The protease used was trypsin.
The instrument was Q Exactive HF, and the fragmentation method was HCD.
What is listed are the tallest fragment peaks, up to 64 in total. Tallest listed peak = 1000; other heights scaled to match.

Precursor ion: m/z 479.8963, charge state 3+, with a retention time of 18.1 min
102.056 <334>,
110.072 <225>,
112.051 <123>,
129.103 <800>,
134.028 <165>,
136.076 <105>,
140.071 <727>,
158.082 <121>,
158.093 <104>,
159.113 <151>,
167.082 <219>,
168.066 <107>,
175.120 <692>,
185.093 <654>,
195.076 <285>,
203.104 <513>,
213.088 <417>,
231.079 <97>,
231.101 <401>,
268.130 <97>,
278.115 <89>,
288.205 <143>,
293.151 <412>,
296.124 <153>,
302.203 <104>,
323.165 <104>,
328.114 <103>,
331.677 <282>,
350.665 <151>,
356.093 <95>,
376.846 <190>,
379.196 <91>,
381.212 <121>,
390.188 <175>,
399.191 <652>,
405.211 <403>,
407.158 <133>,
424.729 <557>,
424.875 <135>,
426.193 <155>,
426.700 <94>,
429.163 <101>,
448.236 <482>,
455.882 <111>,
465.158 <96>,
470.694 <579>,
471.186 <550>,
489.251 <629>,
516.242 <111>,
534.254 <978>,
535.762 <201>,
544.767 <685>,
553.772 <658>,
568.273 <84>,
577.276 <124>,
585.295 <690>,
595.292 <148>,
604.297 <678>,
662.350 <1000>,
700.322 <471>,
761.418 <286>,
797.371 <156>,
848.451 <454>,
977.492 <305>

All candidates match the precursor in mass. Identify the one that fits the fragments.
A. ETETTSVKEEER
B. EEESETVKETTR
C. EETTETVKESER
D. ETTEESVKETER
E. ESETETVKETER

ETTEESVKETER, listed as D. Tally of matched b and y ions: 5 for A, 1 for B, 5 for C, 14 for D and 7 for E.

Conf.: very strong, 99%
Explained peaks: 102.056 is a1 | 158.093 is y1-NH3 | 175.120 is y1 | 203.104 is a2 | 213.088 is b2-H2O | 231.101 is b2 | 323.165 is y5-NH3++ | 331.677 is y5++ | 381.212 is y6++ | 405.211 is y3 | 424.729 is y7++ | 489.251 is y8++ | 516.242 is y4-H2O | 534.254 is y4 | 544.767 is y9-H2O++ | 553.772 is y9++ | 595.292 is y10-H2O++ | 604.297 is y10++ | 662.350 is y5 | 761.418 is y6 | 848.451 is y7 | 977.492 is y8
Another precursor seems to contribute: C(cam)PDHC(cam)LR/2 at m/z 479.21, with 288.205 is y2 | 448.236 is y3 | 585.295 is y4 | 700.322 is y5 | 797.371 is y6